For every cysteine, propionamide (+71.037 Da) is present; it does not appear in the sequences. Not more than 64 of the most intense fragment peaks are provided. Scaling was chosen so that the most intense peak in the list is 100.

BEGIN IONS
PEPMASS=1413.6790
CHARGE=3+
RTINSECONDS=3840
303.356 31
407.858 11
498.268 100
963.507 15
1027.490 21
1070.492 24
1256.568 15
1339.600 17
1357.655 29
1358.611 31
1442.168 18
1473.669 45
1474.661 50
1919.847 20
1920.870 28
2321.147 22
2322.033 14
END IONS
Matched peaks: y4 = 498.268, y8 = 1027.490, y11 +PWY = 1473.669, b11 = 1070.492, b13 +SV = 1256.568, b14 +T = 1357.655, y10-H2O = 1358.611, y11 iso1 = 1474.661
Best candidate: DADFGTVHGAVSVTPPAPTLLSGEPWYPWYSWQQPPER
Confidence in the match: possible, 60%
Other contenders: none

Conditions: The sample comes from Mus musculus. The sample was digested using trypsin.